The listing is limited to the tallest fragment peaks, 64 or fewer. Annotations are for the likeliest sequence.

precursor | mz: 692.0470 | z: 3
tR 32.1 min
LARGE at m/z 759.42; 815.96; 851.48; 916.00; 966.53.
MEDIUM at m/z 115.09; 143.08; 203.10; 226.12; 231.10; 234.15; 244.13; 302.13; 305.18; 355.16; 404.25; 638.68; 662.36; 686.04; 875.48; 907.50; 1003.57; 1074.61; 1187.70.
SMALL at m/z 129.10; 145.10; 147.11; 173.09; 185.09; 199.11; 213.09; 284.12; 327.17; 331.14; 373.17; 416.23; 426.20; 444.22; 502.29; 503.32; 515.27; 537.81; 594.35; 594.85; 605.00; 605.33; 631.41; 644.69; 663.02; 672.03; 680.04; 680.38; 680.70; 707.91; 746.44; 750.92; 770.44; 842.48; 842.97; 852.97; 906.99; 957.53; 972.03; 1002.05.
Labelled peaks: {"a2": 115.09, "y1-H2O": 129.10, "b2": 143.08, "int(AT-CO)": 145.10, "y1": 147.11, "int(AT)": 173.09, "int(TE-CO)": 203.10, "int(TE-H2O)": 213.09, "b3-H2O": 226.12, "int(TE)": 231.10, "y2": 234.15, "b3": 244.13, "int(ATE-H2O)": 284.12, "int(ATE)": 302.13, "y3": 305.18, "int(LCN)": 331.14, "b4-H2O": 355.16, "b4": 373.17, "y4": 404.25, "b5-H2O": 426.20, "y9++": 502.29, "y5": 503.32, "y10++": 537.81, "y11++": 594.35, "y11++ M+1": 594.85, "y6": 631.41, "y18+++": 644.69, "prec-H2O+++": 686.04, "y13++": 707.91, "y7": 746.44, "y14-NH3++": 750.92, "y14++": 759.42, "y15++": 815.96, "y16-H2O++": 842.48, "y16-NH3++": 842.97, "y16++": 851.48, "y8": 875.48, "y17-H2O++": 906.99, "y17-H2O++ M+1": 907.50, "y17++": 916.00, "y18-H2O++": 957.53, "y18++": 966.53, "y19++": 1002.05, "y9": 1003.57, "y10": 1074.61, "y11": 1187.70}
Suggested sequence: AATEALCNLLAKEDKVVASK
Estimated confidence: confident
Next best: none close
Precursor mass error: +2.5 ppm
Matched intensity: 87%
Backbone bonds with an ion: 18 of 19
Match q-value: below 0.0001
From protein: YlbF family regulator (Amuc_1588, B2ULM1)
Precursor neutral mass: 2073.119 Da
Residues the ladder does not order: N8-L9

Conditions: Sampled organism(s): Akkermansia muciniphila ATCC BAA-835. Sample conditions: strain: MucT (ATCC BAA-835); material: cells; medium: basal medium; treatment: vehicle control; time: 21 h. The sample was digested using trypsin. Instrument and fragmentation method: Orbitrap Exploris 480, HCD.